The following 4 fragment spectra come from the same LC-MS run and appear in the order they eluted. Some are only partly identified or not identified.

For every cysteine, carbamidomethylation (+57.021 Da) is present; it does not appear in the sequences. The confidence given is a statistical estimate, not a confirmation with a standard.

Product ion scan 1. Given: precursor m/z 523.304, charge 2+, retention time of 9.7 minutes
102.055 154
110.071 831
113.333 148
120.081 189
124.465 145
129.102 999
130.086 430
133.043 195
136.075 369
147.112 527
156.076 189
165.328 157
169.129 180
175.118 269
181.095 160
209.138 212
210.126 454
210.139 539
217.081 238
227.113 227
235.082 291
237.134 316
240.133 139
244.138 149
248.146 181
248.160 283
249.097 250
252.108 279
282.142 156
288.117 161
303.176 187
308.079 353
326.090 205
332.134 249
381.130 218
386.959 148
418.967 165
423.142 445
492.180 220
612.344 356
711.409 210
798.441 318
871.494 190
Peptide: no reliable match

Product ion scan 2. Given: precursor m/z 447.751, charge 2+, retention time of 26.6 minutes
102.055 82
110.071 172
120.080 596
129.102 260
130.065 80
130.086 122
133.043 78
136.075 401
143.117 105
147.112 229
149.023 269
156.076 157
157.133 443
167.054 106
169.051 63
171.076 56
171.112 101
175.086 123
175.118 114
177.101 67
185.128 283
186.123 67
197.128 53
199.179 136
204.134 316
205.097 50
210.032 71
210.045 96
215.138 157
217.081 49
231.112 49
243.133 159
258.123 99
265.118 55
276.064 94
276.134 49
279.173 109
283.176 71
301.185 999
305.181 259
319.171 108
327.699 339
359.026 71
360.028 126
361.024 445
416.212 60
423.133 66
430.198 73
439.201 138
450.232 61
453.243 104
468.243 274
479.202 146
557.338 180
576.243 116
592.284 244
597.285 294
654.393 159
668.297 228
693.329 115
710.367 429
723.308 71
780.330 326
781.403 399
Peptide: IAIEYTGK (prob. 99%)
Molecular formula: C41H67N9O13
Calculated monoisotopic mass: 893.4858 Da
Share of listed intensity explained: 34%
Bond coverage: 7 of 7
Protein: Titin-like isoform X3 (LOC116288075, A0A6P8HDK5)
Fragment matches:
y1 +K	147.112
y2 +G	204.134
y3 +T	305.181
y4 +Y	468.243
y5 +E	597.285
y6 +I	710.367
y7 +A	781.403
b2 +IA	185.128
y1-H2O	129.102
y1-NH3	130.086
y2-H2O	186.123
y4-H2O	450.232
a2	157.133
Imm-E	102.055
Imm-Y	136.075

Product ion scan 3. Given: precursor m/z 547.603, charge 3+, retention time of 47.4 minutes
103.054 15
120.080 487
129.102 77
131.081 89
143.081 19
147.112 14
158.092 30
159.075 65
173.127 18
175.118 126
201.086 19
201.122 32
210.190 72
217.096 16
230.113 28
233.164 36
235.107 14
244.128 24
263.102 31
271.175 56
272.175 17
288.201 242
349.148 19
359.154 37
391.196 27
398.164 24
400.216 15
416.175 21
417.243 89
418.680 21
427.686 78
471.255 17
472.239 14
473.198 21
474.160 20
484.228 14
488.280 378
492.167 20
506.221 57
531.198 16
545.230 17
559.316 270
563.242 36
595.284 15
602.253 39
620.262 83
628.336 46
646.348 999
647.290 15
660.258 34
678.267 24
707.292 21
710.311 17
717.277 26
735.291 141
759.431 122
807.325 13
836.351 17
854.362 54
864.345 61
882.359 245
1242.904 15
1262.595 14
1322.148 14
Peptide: unassigned

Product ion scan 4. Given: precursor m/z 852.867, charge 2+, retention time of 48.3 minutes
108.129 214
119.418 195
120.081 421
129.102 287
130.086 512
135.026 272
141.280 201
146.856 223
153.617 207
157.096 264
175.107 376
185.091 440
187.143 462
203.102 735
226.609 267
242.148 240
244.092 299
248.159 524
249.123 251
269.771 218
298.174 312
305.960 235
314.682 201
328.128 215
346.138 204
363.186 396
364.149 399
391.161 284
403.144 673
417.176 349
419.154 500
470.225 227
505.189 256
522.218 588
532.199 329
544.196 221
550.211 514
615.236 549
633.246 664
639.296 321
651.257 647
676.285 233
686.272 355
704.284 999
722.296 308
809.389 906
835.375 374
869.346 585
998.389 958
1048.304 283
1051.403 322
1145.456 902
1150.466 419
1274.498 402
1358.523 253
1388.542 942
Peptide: unidentified

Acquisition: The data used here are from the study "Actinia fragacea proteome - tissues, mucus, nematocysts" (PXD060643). The sample originates from Actinia fragacea. Digest: trypsin. These spectra were measured on Q Exactive HF.